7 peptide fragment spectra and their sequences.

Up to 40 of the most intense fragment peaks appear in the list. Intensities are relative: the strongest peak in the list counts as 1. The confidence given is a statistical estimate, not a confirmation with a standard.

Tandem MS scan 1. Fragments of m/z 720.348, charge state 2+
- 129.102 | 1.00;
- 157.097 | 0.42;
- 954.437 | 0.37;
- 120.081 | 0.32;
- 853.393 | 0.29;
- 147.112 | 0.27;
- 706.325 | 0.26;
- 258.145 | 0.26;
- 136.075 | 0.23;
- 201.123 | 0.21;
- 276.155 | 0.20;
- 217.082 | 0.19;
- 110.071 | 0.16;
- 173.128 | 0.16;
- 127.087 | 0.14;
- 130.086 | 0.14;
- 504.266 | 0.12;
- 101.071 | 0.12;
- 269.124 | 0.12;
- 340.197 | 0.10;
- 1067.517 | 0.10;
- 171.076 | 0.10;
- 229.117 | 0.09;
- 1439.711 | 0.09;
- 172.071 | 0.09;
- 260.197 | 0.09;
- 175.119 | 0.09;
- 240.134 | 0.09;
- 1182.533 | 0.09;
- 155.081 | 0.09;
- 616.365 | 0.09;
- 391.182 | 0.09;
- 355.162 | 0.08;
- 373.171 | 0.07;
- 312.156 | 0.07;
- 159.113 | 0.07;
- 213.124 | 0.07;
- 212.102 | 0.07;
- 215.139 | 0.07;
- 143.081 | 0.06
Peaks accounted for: 129.102 is a2, 157.097 is b2, 954.437 is y8, 120.081 is F immonium, 853.393 is y7, 147.112 is y1, 706.325 is y6, 258.145 is b3, 201.123 is internal-VT, 276.155 is y2, 217.082 is internal-TD, 173.128 is internal-VT-CO, 130.086 is y1-NH3, 504.266 is y4, 1067.517 is y9, 229.117 is internal-DL, 240.134 is b3-H2O, 391.182 is y3, 355.162 is b4-H2O, 373.171 is b4, 215.139 is internal-LT
Interpretation: GVTDLTFSDLDEK
Conf.: 99%
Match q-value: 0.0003
Neutral mass: 1438.681 Da

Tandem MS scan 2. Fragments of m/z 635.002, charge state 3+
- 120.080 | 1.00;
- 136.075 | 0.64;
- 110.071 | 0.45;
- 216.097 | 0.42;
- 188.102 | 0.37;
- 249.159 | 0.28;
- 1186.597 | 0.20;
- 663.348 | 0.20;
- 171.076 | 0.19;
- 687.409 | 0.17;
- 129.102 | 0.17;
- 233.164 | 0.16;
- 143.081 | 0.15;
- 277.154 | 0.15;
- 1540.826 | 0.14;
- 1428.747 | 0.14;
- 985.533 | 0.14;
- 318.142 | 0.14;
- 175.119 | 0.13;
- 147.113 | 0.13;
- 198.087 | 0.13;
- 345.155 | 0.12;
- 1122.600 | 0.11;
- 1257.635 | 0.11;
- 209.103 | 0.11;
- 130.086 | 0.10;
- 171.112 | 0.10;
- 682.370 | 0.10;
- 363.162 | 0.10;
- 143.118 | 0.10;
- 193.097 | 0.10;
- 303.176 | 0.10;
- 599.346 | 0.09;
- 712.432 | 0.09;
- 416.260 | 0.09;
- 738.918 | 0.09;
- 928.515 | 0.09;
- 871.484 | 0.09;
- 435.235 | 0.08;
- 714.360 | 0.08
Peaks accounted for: 120.080 is F immonium, 110.071 is H immonium, 216.097 is b2, 188.102 is a2, 1186.597 is y11, 687.409 is y7, 1540.826 is y15, 985.533 is y10-CH4SO, 175.119 is y1, 198.087 is b2-H2O, 345.155 is b3-H2O, 1122.600 is y11-CH4SO, 1257.635 is y12, 209.103 is internal-AH, 171.112 is internal-IG, 363.162 is b3, 143.118 is internal-IG-CO, 303.176 is y3, 416.260 is y4
Interpretation: NTFIGLAHNTM[Oxidation]GTLLAGR
Conf.: 90%
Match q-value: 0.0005
Neutral mass: 1901.984 Da

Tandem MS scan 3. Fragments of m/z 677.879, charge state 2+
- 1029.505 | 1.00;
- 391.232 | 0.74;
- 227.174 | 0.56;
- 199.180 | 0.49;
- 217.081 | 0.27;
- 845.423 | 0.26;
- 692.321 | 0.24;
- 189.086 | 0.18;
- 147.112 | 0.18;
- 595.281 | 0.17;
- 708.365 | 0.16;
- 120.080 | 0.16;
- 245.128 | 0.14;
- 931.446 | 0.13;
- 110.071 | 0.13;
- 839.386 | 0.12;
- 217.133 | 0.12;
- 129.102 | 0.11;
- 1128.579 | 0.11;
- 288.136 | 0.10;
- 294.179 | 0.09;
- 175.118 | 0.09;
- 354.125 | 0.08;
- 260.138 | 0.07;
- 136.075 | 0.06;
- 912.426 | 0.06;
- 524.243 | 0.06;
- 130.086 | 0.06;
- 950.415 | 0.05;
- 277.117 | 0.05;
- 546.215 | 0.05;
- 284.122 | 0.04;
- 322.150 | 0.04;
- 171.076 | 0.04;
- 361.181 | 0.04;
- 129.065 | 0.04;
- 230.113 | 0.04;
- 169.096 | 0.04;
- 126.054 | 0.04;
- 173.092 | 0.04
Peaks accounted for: 1029.505 is y9, 227.174 is b2, 199.180 is a2, 845.423 is y7, 595.281 is y5, 708.365 is y6, 110.071 is H immonium, 1128.579 is y10, 175.118 is y1, 136.075 is Y immonium, 524.243 is y4, 322.150 is internal-PSH, 361.181 is y3
Interpretation: LIVPSHLAYGER
Conf.: 99%
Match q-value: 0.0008
Neutral mass: 1353.743 Da

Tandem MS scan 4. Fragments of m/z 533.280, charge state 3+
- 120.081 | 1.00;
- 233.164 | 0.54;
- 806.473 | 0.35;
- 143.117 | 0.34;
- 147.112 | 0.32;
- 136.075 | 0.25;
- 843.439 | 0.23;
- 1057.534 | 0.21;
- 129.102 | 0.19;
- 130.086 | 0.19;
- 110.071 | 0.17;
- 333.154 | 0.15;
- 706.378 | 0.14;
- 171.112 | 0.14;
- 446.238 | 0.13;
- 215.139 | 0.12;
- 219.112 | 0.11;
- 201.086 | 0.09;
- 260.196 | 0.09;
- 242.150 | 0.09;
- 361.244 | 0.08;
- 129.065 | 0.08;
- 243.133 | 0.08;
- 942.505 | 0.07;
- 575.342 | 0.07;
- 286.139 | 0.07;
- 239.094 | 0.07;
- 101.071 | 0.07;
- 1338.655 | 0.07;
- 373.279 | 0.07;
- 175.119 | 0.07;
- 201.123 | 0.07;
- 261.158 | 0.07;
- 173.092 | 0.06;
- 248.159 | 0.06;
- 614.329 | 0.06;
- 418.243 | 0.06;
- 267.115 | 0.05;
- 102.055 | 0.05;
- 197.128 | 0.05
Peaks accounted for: 147.112 is y1, 843.439 is y7, 1057.534 is y9, 129.102 is y1-H2O, 130.086 is y1-NH3, 110.071 is H immonium, 706.378 is y6, 260.196 is y2, 242.150 is b3, 129.065 is b2, 942.505 is y8, 575.342 is y5, 286.139 is internal-AVD, 101.071 is a2, 373.279 is y3, 614.329 is y11^2, 102.055 is E immonium
Interpretation: AGLEAVDVHMSDLLK
Conf.: 99%
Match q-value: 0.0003
Neutral mass: 1596.818 Da

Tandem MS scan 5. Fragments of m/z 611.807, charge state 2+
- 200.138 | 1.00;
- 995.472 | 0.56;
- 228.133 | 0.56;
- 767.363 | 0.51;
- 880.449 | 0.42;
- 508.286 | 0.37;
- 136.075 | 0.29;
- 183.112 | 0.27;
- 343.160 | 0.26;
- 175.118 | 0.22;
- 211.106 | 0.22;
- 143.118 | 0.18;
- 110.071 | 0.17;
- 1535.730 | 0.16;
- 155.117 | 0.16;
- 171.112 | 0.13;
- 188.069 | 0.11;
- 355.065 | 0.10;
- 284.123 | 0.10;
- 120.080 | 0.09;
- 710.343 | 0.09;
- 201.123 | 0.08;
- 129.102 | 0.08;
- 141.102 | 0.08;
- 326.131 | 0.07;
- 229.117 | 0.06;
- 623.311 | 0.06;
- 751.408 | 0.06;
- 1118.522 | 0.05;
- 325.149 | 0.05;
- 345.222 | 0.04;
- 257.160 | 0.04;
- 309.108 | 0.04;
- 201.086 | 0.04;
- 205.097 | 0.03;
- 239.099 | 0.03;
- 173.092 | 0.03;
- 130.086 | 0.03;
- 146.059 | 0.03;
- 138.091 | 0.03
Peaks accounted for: 200.138 is a2, 995.472 is y9, 228.133 is b2, 767.363 is y7, 880.449 is y8, 508.286 is y4, 136.075 is Y immonium, 343.160 is b3, 175.118 is y1, 211.106 is b2-NH3, 143.118 is internal-LG-CO, 171.112 is internal-LG, 710.343 is y6, 201.123 is internal-LD-CO, 326.131 is b3-NH3, 229.117 is internal-LD, 623.311 is y5, 325.149 is b3-H2O, 345.222 is y3, 257.160 is y2-NH3
Interpretation: NLDLGSDYAVR
Conf.: 99%
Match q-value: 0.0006
Neutral mass: 1221.599 Da

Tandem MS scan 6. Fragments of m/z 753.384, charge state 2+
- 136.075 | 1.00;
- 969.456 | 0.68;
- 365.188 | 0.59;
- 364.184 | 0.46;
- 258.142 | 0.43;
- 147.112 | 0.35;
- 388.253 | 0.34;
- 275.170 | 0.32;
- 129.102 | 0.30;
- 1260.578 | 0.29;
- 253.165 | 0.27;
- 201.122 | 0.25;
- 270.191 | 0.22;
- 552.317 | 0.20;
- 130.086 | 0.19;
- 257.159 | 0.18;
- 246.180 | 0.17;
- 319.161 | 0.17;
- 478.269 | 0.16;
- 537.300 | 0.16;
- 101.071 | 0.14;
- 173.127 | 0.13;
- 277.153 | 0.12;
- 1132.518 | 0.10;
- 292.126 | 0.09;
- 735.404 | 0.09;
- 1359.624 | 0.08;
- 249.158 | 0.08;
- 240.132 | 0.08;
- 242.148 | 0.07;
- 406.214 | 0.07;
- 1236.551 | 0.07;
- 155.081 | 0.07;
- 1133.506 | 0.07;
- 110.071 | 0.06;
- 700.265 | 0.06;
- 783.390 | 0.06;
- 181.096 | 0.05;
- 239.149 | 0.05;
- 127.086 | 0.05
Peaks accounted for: 136.075 is Y immonium, 969.456 is b9, 147.112 is y1, 129.102 is y1-H2O, 1260.578 is b11, 253.165 is b2-NH3, 270.191 is b2, 130.086 is y1-NH3, 246.180 is y2, 537.300 is y4, 101.071 is Q immonium, 1132.518 is b10, 292.126 is internal-YQ, 155.081 is internal-PG, 783.390 is b7, 127.086 is internal-PG-CO
Interpretation: LRPGTEEADYQVK
Conf.: 99%
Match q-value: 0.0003
Neutral mass: 1504.753 Da

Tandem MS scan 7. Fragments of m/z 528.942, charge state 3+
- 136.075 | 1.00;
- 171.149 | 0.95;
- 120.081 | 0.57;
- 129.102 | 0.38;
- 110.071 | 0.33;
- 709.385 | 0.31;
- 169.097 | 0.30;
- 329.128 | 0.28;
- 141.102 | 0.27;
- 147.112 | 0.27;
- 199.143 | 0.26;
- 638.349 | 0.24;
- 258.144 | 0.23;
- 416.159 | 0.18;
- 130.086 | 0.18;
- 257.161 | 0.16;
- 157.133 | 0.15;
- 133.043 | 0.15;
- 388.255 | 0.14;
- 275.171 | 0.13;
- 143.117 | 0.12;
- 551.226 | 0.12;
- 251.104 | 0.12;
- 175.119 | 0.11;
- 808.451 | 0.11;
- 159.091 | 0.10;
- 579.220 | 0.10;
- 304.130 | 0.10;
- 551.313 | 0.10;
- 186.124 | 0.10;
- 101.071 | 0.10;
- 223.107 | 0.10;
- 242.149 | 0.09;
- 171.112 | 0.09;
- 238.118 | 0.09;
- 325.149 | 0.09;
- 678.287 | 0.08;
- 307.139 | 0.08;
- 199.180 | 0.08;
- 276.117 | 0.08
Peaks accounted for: 136.075 is Y immonium, 171.149 is a2, 129.102 is y1-H2O, 709.385 is y6, 169.097 is internal-PA, 329.128 is internal-PAC[Carbamidomethyl], 141.102 is internal-PA-CO, 147.112 is y1, 199.143 is b2, 638.349 is y5, 258.144 is y2-NH3, 416.159 is internal-PAC[Carbamidomethyl]S, 130.086 is y1-NH3, 257.161 is y2-H2O, 133.043 is C(cam) immonium, 388.255 is y3, 275.171 is y2, 143.117 is internal-VA-CO, 251.104 is internal-SY, 808.451 is y7, 579.220 is internal-PAC[Carbamidomethyl]SY, 551.313 is y4, 101.071 is Q immonium, 223.107 is internal-SY-CO, 242.149 is internal-LQ, 171.112 is internal-VA, 678.287 is internal-PAC[Carbamidomethyl]SYV
Interpretation: VVPAC[Carbamidomethyl]SYVASYLQK
Conf.: 99%
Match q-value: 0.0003
Neutral mass: 1583.804 Da

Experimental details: The proteins were cleaved with trypsin. Source instrument: Q Exactive. The peak lists were processed by MaxQuant, which moves fragments of known charge to their 1+ m/z.